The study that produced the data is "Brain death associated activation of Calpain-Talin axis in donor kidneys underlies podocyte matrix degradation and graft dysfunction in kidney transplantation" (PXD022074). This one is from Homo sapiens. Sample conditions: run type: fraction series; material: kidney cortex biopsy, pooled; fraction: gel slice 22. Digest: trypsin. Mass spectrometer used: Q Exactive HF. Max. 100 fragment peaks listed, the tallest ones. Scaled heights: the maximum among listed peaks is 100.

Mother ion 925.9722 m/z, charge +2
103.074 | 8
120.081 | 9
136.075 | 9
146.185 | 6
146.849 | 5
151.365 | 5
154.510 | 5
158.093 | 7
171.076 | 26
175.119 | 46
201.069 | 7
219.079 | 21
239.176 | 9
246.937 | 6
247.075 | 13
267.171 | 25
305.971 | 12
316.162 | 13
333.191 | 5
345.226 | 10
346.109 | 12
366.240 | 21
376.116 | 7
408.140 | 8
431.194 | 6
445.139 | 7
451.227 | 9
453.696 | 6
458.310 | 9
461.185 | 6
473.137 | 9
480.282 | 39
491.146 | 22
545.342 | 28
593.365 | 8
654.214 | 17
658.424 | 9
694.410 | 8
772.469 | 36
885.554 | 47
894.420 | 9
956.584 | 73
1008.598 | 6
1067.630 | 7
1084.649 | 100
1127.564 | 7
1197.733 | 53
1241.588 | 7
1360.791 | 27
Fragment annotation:
| m/z | ion |
|---|---|
| 136.075 | immonium Y |
| 158.093 | y1-NH3+ |
| 175.119 | y1+ |
| 219.079 | a2+ |
| 247.075 | b2+ |
| 345.226 | y3+ |
| 376.116 | b3+ |
| 408.140 | EDY internal |
| 458.310 | y4+ |
| 473.137 | b4-H2O+ |
| 491.146 | b4+ |
| 545.342 | y5+ |
| 654.214 | b5+ |
| 658.424 | y6+ |
| 772.469 | y7+ |
| 885.554 | y8+ |
| 956.584 | y9+ |
| 1067.630 | y10-NH3+ |
| 1084.649 | y10+ |
| 1197.733 | y11+ |
| 1360.791 | y12+ |
Call: N[Deamidated]MEDYLQALNISLAVR
Probability: 99%
Modifications: deamidation on N1 | Molecular formula: C80H131N21O27S | Matched intensity: 66% | Cleavages seen: 13 of 15 | Order not fixed by the main ion series: N1-M2, A14-V15